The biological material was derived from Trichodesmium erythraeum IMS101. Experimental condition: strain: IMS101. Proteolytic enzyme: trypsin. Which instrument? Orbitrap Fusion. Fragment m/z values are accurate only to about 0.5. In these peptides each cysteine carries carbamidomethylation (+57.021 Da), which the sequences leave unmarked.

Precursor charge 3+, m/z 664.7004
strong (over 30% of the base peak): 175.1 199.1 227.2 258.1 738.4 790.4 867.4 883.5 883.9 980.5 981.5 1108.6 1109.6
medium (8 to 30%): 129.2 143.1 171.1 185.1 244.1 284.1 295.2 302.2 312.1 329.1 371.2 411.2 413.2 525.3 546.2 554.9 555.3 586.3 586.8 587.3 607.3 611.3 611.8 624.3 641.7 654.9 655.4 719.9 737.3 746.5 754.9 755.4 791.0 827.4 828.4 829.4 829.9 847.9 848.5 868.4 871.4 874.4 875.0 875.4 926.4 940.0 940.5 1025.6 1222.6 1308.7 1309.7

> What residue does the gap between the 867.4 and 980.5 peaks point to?
Observed difference: 113.1. Matching residue: leucine or isoleucine (L/I). Residue mass: 113.1.

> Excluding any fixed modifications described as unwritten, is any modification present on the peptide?
No, there is none to report.

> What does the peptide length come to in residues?
Residues: 18.

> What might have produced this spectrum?
- ILADAAESLKLENVNVHR [near certain, 99%]

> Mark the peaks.
y(1) +R: 175.1
y(2) +H: 312.1
y(3) +V: 411.2
y(4) +N: 525.3
y(5) +V: 624.3
y(6) +N: 738.4
y(7) +E: 867.4
y(8) +L: 980.5
y(9) +K: 1108.6
y(10)(2+) +L: 611.3
y(11) +S: 1308.7
y(11)(2+): 654.9
y(12)(2+) +E: 719.9
y(13)(2+) +A: 755.4
y(14)(2+) +A: 790.4
y(15)(2+) +D: 847.9
y(16)(2+) +A: 883.9
y(17)(2+) +L: 940.0
b(2) +IL: 227.2
b(4) +AD: 413.2
b(6) +AA: 555.3
y(2)-NH3: 295.2
y(16)-H2O(2+): 874.4
a(2): 199.1
y(7) iso1: 868.4
y(8) iso1: 981.5
y(9) iso1: 1109.6
y(11) iso1: 1309.7

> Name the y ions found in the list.
y1, y2, y3, y4, y5, y6, y7, y8, y9, y10, y11, y12, y13, y14, y15, y16 and y17.

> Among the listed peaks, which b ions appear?
b2, b4 and b6.

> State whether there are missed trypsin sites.
1, C-terminal to K10.

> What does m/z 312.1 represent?
The peak at m/z 312.1 comes from y(2), that is, the last 2 residues (HR), charge 1+.